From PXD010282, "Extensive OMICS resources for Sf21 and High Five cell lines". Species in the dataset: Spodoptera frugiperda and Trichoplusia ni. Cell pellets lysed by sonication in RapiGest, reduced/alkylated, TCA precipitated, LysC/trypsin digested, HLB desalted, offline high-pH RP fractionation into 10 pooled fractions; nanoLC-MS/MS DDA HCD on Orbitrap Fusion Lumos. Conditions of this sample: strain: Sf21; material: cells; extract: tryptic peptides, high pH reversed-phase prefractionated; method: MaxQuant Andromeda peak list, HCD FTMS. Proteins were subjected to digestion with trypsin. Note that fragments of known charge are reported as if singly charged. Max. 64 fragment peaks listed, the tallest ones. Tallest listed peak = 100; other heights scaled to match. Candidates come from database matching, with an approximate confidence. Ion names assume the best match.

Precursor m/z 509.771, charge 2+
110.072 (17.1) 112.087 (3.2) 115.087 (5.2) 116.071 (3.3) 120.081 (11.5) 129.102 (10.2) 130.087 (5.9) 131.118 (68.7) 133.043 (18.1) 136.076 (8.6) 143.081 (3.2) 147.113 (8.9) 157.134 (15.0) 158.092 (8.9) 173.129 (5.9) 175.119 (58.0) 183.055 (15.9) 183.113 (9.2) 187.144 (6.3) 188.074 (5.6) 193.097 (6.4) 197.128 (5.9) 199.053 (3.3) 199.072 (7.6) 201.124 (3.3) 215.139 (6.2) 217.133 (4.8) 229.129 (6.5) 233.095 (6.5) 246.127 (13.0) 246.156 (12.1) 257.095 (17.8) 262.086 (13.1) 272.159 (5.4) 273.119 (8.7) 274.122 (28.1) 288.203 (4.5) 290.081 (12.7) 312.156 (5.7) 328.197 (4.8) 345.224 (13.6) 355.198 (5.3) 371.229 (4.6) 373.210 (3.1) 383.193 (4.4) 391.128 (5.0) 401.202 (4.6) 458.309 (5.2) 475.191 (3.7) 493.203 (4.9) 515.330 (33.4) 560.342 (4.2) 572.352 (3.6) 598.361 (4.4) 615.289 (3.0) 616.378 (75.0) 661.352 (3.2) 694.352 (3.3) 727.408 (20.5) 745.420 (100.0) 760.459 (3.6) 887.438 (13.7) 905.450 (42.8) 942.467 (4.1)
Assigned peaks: 745.420 -> y7; 616.378 -> y6; 175.119 -> y1; 905.450 -> y8; 515.330 -> y5; 274.122 -> b2; 727.408 -> y7-H2O; 133.043 -> C(cam) immonium; 887.438 -> y8-H2O; 345.224 -> y3; 262.086 -> internal C[Carbamidomethyl]E-CO; 246.127 -> a2; 290.081 -> internal C[Carbamidomethyl]E; 246.156 -> y2; 158.092 -> y1-NH3; 229.129 -> y2-NH3; 272.159 -> internal TGL; 458.309 -> y4; 391.128 -> internal C[Carbamidomethyl]ET; 328.197 -> y3-NH3; 371.229 -> internal TGLV; 401.202 -> internal ETGL; 598.361 -> y6-H2O; 112.087 -> R-NH3 immonium; 373.210 -> y7++
Leading candidate: LC[Carbamidomethyl]ETGLVAR
How sure: 99%
PTMs: carbamidomethylation on C2; Explained intensity: 61%; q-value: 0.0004; Precursor neutral mass: 1017.527 Da; Residues the ladder does not order: none